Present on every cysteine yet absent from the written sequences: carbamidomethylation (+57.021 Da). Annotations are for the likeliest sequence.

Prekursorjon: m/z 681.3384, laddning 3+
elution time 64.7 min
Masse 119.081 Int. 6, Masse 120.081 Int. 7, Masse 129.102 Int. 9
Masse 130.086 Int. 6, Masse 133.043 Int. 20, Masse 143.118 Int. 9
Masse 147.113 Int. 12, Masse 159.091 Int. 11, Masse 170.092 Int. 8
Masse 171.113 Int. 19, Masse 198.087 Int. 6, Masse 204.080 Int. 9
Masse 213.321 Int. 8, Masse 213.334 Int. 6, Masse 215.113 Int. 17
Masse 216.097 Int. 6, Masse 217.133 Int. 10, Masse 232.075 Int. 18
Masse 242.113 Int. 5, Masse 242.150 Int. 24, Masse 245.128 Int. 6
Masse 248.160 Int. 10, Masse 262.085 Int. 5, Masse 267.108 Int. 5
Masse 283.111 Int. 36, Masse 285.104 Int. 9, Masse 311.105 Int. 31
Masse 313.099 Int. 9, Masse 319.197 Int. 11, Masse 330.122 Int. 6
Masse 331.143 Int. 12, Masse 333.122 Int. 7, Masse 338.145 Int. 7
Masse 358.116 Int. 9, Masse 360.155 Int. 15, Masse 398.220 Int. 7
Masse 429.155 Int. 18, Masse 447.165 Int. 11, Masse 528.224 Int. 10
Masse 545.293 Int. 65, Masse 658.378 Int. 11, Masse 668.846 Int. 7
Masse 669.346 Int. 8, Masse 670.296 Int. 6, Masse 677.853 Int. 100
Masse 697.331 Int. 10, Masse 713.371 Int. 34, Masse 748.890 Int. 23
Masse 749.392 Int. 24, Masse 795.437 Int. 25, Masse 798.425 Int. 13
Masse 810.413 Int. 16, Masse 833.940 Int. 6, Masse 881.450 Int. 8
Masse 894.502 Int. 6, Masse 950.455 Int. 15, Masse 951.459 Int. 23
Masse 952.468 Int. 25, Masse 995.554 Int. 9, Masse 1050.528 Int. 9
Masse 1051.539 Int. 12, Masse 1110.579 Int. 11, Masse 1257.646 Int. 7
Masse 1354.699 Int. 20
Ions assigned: F immonium 120.08; y1-H2O 129.10; y1-NH3 130.09; C(cam) immonium 133.04; internal AV-CO 143.12; y1 147.11; internal AV 171.11; b3-H2O 198.09; internal CA-CO 204.08; b3 216.10; internal PF-CO 217.13; internal CA 232.08; internal AVA 242.15; internal PF 245.13; y2 248.16; internal TC 262.09; y3 319.20; internal CAV 331.14; internal TCA 333.12; b4-H2O 358.12; internal PFD 360.16; y7^2 398.22; b5-H2O 429.16; b5 447.17; b6-H2O 528.22; y5 545.29; y6 658.38; y12-H2O^2 668.85; y12-NH3^2 669.35; b8-H2O 670.30; y12^2 677.85; internal PFDTVH 697.33; y13^2 713.37; y14^2 748.89; y14^2 M+1 749.39; y7 795.44; y15^2 798.43; y16^2 833.94; y8 894.50; y9 995.55; y10 1110.58; y11 1257.65; y12 1354.70
Putative peptide: GGTCAVAAPFDTVHIPEATK
ID confidence: very high
Elemental formula: C89H140N24O29S
Monoisotopic mass: 2040.9939 Da
Error: -0.2 ppm
Explained intensity: 71%
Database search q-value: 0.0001
Species: Mus musculus
Neutral mass: 2040.993 Da
Residues the ladder does not order: G1-T3, P16-E17

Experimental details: The biological source of the sample is Mus musculus. Experimental condition: strain: mHippoE-2; material: hippocampal cell line lysate; extract: RNA pulldown, streptavidin-agarose, biotin elution. Digestion enzyme: trypsin. For these measurements the instrument was Q Exactive HF.